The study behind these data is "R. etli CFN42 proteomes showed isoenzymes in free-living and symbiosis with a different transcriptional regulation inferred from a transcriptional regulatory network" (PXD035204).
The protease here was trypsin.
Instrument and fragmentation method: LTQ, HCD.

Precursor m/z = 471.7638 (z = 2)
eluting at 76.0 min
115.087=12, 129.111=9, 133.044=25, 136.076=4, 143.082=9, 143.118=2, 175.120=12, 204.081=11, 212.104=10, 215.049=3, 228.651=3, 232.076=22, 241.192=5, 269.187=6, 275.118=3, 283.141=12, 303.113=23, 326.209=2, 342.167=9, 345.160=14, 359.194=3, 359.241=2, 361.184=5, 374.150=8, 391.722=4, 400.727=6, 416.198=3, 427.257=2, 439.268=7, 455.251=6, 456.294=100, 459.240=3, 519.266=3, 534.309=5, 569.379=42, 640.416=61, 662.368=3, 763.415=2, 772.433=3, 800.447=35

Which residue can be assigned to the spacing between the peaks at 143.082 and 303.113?
It works out to 160.031, which fits cysteine (C) with carbamidomethylation (residue mass 160.031).

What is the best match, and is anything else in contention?
* AAC[Carbamidomethyl]ALPALR, 99%

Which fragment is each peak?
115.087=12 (a2), 129.111=9 (unassigned), 133.044=25 (imm C(cam)), 136.076=4 (unassigned), 143.082=9 (b2), 143.118=2 (unassigned), 175.120=12 (y1), 204.081=11 (internal AC[Carbamidomethyl]-CO), 212.104=10 (unassigned), 215.049=3 (unassigned), 228.651=3 (y4(2+)), 232.076=22 (internal AC[Carbamidomethyl]), 241.192=5 (unassigned), 269.187=6 (unassigned), 275.118=3 (a3), 283.141=12 (unassigned), 303.113=23 (b3), 326.209=2 (unassigned), 342.167=9 (unassigned), 345.160=14 (internal C[Carbamidomethyl]AL), 359.194=3 (unassigned), 359.241=2 (y3), 361.184=5 (unassigned), 374.150=8 (b4), 391.722=4 (unassigned), 400.727=6 (y7(2+)), 416.198=3 (internal AC[Carbamidomethyl]AL), 427.257=2 (unassigned), 439.268=7 (y4-NH3), 455.251=6 (unassigned), 456.294=100 (y4), 459.240=3 (unassigned), 519.266=3 (unassigned), 534.309=5 (unassigned), 569.379=42 (y5), 640.416=61 (y6), 662.368=3 (unassigned), 763.415=2 (unassigned), 772.433=3 (unassigned), 800.447=35 (y7)

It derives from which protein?
Indole-3-glycerol phosphate synthase (trpC, Q2K879), residues 112 to 120.

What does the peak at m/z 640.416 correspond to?
At m/z 640.416 the ion is y6, which denotes the last 6 residues (ALPALR), charge 1+.